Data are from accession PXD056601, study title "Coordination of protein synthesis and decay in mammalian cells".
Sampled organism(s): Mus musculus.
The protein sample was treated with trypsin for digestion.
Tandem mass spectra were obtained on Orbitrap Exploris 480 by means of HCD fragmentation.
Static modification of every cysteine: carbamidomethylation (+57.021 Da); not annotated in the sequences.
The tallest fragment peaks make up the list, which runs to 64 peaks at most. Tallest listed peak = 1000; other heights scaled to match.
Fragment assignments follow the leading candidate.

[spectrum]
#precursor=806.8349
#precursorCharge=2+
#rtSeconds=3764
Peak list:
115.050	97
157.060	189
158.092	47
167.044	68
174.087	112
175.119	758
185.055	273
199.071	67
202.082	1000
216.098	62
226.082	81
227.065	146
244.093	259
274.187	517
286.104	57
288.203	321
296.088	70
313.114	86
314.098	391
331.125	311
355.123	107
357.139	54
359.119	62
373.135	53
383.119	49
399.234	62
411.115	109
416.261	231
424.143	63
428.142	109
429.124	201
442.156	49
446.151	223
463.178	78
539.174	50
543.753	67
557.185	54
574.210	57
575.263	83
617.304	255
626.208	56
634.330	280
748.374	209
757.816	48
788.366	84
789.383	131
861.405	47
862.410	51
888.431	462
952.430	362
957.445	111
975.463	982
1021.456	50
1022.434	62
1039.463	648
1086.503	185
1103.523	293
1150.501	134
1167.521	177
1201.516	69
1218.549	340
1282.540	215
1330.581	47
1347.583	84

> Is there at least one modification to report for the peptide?
Yes. What should be reported: oxidation on M7 and dioxidation on W10.

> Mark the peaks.
mz,ion
175.12,y1 +R
288.20,y2 +I
416.26,y3 +Q
634.33,y4 +W[+31.9898]
748.37,y5 +N
952.43,y7 +M[+15.9949]G
1039.46,y8 +S
1167.52,y9 +Q
1282.54,y10 +D
202.08,b2 +SN
331.13,b3 +E
446.15,b4 +D
574.21,b5 +Q
158.09,y1-NH3
399.23,y3-NH3
617.30,y4-NH3
788.37,y6-NH3
888.43,y7-CH4SO
975.46,y8-CH4SO
1021.46,y8-H2O
1022.43,y8-NH3
1103.52,y9-CH4SO
1150.50,y9-NH3
575.26,y9-H2O++
1218.55,y10-CH4SO
1347.58,y11-CH4SO
185.06,b2-NH3
313.11,b3-H2O
314.10,b3-NH3
428.14,b4-H2O
429.12,b4-NH3
557.19,b5-NH3
174.09,a2
216.10,internal QS
226.08,internal NE-H2O
244.09,internal NE
355.12,internal EDQ-H2O
359.12,internal NED
373.14,internal EDQ

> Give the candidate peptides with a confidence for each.
- SNEDQSM[+15.9949]GNW[+31.9898]QIR	0.90

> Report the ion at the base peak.
The identity of the m/z 202.082 peak is b2: the first 2 residues (SN), charge 1+.